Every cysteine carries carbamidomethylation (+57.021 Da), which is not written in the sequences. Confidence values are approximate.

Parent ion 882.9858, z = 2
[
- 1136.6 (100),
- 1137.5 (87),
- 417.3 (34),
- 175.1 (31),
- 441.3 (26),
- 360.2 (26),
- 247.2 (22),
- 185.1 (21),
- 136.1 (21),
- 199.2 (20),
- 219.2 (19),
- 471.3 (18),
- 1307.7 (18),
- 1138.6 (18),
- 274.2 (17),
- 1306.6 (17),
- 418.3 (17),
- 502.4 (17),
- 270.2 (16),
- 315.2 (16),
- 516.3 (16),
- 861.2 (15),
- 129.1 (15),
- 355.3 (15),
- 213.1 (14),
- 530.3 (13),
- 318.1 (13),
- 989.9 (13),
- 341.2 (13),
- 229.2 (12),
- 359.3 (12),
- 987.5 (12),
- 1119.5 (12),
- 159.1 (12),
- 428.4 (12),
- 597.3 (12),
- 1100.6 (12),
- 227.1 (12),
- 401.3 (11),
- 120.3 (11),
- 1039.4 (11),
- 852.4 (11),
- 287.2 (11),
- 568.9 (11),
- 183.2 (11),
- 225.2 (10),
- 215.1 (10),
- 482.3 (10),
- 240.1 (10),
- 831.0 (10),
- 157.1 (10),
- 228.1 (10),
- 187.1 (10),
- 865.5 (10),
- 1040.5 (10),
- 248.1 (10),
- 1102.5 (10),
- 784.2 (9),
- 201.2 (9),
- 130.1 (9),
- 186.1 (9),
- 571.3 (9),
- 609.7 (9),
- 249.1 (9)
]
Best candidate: FVLVGLPGTPPPATGADR
ID confidence: 99%
Modified residues: none; Formula: C81H129N21O23; Theoretical neutral mass: 1763.9570 Da; Precursor error: +0.0 ppm; Share of listed intensity explained: 38%; Cleavages seen: 7 of 17; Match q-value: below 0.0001; Protein: Prephenate dehydratase (pheA, A0R643); Location: 185-202; Species: Mycolicibacterium smegmatis; Observed mass: 1763.957 Da; Order taken from the database: F1-V2, G8-D17
Interpreted peaks:
1136.6,y12
1137.5,y12 M+1
175.1,y1
441.3,b4-H2O or y9++
360.2,b3
247.2,b2
219.2,a2
1306.6,y14
516.3,b5
229.2,b2-H2O
1119.5,y12-NH3
1039.4,y11
568.9,y12++
157.1,y1-H2O

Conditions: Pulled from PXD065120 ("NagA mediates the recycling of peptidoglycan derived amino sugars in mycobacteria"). Sample source (organism): Mycolicibacterium smegmatis. Conditions of this sample: material: whole cells; medium: Middlebrook 7H9; time: mid-exponential phase (OD600 0.8); genotype: nagA deletion mutant. For digestion, trypsin was used. The spectra were recorded on Orbitrap Fusion. The fragment scans are low resolution (about ±0.5 m/z).